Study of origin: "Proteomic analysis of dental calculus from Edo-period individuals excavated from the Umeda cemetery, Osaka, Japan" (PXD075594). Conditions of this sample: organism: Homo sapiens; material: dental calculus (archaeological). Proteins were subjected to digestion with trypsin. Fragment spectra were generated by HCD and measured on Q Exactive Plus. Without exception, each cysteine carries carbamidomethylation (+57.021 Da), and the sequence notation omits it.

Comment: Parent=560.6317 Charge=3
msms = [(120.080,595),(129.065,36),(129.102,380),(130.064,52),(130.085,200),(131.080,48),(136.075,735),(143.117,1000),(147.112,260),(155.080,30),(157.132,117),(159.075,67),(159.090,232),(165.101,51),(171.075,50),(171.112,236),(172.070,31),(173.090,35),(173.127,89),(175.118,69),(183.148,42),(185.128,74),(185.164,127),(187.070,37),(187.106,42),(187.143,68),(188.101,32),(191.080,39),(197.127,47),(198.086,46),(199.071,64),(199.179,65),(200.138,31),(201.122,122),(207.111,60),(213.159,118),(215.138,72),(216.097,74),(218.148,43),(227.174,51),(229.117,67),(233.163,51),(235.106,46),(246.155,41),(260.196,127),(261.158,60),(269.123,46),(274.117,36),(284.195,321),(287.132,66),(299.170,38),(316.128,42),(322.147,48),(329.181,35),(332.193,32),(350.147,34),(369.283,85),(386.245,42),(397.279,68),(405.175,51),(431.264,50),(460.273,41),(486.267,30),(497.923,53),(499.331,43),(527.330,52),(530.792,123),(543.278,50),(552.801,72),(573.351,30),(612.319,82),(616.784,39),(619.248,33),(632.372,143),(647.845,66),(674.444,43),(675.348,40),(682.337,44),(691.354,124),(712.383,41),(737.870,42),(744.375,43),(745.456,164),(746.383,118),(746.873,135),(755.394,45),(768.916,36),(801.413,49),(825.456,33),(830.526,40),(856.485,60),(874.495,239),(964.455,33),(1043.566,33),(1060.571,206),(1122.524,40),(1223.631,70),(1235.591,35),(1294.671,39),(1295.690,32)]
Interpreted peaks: 129.102 is y1-H2O; 130.085 is y1-NH3; 131.080 is internal SA-CO; 136.075 is imm Y; 143.117 is a2; 147.112 is y1; 159.075 is internal SA; 159.090 is imm W; 171.112 is b2; 173.127 is internal IS-CO; 188.101 is internal QS-CO; 198.086 is internal QS-H2O; 201.122 is internal IS; 207.111 is internal AY-CO; 216.097 is internal QS; 235.106 is internal AY; 260.196 is y2; 269.123 is internal QSA-H2O; 287.132 is internal QSA; 299.170 is b3; 316.128 is internal WE; 329.181 is internal IQS; 350.147 is internal YW; 486.267 is internal EISR; 527.330 is y4-H2O; 530.792 is y8²⁺; 612.319 is y9²⁺; 632.372 is y5; 647.845 is y10²⁺; 691.354 is y11²⁺; 745.456 is y6; 746.383 is y12-H2O²⁺; 746.873 is y12-NH3²⁺; 755.394 is y12²⁺; 856.485 is y7-H2O; 874.495 is y7; 1060.571 is y8; 1223.631 is y9; 1294.671 is y10
Sequence: GIQSAYWEISRELK, 99%
Modified residues: none
Error: +3.2 ppm
Matched intensity: 60%
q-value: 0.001
Neutral mass: 1678.873 Da
Order taken from the database: G1-I2, S10-E12